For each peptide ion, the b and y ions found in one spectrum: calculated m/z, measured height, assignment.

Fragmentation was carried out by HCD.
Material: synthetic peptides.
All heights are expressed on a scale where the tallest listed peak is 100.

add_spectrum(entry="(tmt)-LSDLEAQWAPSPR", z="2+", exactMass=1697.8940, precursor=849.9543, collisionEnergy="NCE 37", peak_list=[(175.12, 12, "y1"), (272.17, 21, "y2"), (343.25, 45, "b1"), (359.20, 4, "y3"), (421.22, 2, "y7++"), (430.29, 15, "b2"), (456.26, 40, "y4"), (527.29, 26, "y5"), (545.31, 100, "b3"), (658.40, 23, "b4"), (713.37, 16, "y6"), (787.44, 59, "b5"), (841.43, 24, "y7"), (858.48, 36, "b6"), (912.47, 50, "y8"), (986.54, 71, "b7"), (1041.51, 17, "y9"), (1154.60, 73, "y10"), (1172.61, 18, "b8"), (1243.65, 21, "b9"), (1269.62, 13, "y11"), (1356.65, 50, "y12"), (1427.74, 2, "b11")])

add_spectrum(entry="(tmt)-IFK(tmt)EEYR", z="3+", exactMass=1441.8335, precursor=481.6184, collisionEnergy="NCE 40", peak_list=[(175.12, 75, "y1"), (338.18, 100, "y2"), (343.25, 32, "b1"), (424.29, 30, "b3++"), (467.22, 17, "y3"), (477.27, 5, "y5++"), (488.82, 48, "b4++"), (490.32, 14, "b2"), (550.80, 21, "y6++"), (553.34, 50, "b5++"), (596.27, 7, "y4"), (953.53, 2, "y5"), (1100.59, 5, "y6")])

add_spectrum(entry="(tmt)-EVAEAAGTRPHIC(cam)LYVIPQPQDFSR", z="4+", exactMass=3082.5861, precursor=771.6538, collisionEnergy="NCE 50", peak_list=[(175.12, 35, "y1"), (262.15, 7, "y2"), (359.21, 47, "b1"), (375.18, 2, "y6++"), (409.22, 39, "y3"), (450.24, 4, "b11+++"), (458.28, 33, "b2"), (524.25, 8, "y4"), (529.32, 32, "b3"), (557.81, 20, "b9++"), (606.33, 8, "b10++"), (652.30, 7, "y5"), (657.34, 5, "y16+++"), (658.36, 57, "b4"), (666.35, 9, "b16+++"), (674.86, 100, "b11++"), (729.40, 26, "b5"), (731.40, 25, "b12++"), (749.36, 47, "y6"), (800.44, 13, "b6"), (811.42, 14, "b13++"), (857.46, 8, "b7"), (867.96, 4, "b14++"), (868.45, 3, "y14++"), (877.42, 2, "y7"), (949.49, 2, "b15++"), (958.50, 6, "b8"), (974.47, 40, "y8"), (1087.55, 3, "y9"), (1114.61, 3, "b9"), (1213.62, 2, "y21++"), (1348.72, 3, "b11"), (1349.68, 2, "y11")])

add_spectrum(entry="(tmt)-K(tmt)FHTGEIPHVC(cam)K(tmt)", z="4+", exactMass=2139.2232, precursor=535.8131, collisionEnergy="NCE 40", peak_list=[(268.66, 1, "y2++"), (291.19, 1, "b3+++"), (294.22, 3, "b1++"), (324.87, 1, "b4+++"), (343.88, 4, "b5+++"), (367.75, 2, "b2++"), (376.28, 25, "y1"), (386.72, 8, "y4++"), (386.89, 15, "b6+++"), (424.59, 4, "b7+++"), (435.25, 9, "y5++"), (436.28, 13, "b3++"), (486.81, 5, "b4++"), (491.79, 2, "y6++"), (502.63, 1, "b9+++"), (515.32, 13, "b5++"), (535.65, 11, "b10+++"), (536.31, 92, "y2"), (579.84, 100, "b6++"), (587.43, 3, "b1"), (635.37, 36, "y3"), (636.38, 48, "b7++"), (684.91, 3, "b8++"), (753.44, 2, "b9++"), (772.43, 9, "y4"), (869.49, 9, "y5"), (1158.67, 3, "b6")])

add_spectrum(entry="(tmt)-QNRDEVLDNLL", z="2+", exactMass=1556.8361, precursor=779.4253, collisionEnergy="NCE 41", peak_list=[(132.10, 3, "y1"), (245.19, 5, "y2"), (358.23, 12, "b1"), (436.72, 50, "b5++"), (472.27, 21, "b2"), (486.26, 19, "b6++"), (542.80, 16, "b7++"), (600.31, 100, "b8++"), (600.81, 72, "y10++"), (628.37, 6, "b3"), (657.34, 32, "b9++"), (743.40, 12, "b4"), (872.44, 24, "b5"), (971.51, 19, "b6"), (1084.59, 5, "b7"), (1199.62, 31, "b8"), (1200.62, 25, "y10"), (1313.66, 21, "b9")])

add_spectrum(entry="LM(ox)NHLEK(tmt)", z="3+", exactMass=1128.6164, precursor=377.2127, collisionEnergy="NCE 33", peak_list=[(256.62, 2, "b4++"), (261.13, 3, "b2"), (375.17, 3, "b3"), (376.28, 54, "y1"), (378.23, 51, "y4++"), (435.26, 13, "y5++"), (505.32, 100, "y2"), (508.77, 32, "y6++"), (512.23, 10, "b4"), (618.40, 59, "y3"), (755.46, 7, "y4")])

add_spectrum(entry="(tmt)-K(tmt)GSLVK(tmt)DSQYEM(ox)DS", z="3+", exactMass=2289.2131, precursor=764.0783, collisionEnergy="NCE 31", peak_list=[(106.05, 2, "y1"), (221.08, 14, "y2"), (294.22, 10, "b1++"), (322.73, 4, "b2++"), (366.24, 6, "b3++"), (368.11, 29, "y3"), (422.79, 14, "b4++"), (472.32, 18, "b5++"), (497.15, 8, "y4"), (587.43, 4, "b1"), (650.95, 29, "b6++"), (660.22, 10, "y5"), (708.46, 100, "b7++"), (751.98, 18, "b8++"), (816.01, 53, "b9++"), (844.57, 2, "b4"), (875.31, 10, "y7"), (897.54, 33, "b10++"), (962.06, 43, "b11++")])

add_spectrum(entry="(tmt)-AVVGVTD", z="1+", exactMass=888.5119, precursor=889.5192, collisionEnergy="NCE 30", peak_list=[(235.09, 2, "y2"), (301.21, 19, "b1"), (400.28, 59, "b2"), (499.34, 70, "b3"), (556.37, 38, "b4"), (589.32, 2, "y6"), (655.43, 100, "b5"), (756.48, 47, "b6")])

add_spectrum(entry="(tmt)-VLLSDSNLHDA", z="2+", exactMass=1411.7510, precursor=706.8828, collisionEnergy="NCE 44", peak_list=[(205.08, 2, "y2"), (329.24, 90, "b1"), (342.14, 38, "y3"), (442.32, 100, "b2"), (455.22, 2, "y4"), (555.41, 61, "b3"), (642.44, 23, "b4"), (757.47, 80, "b5"), (844.50, 36, "b6"), (958.54, 50, "b7"), (1071.62, 4, "b8")])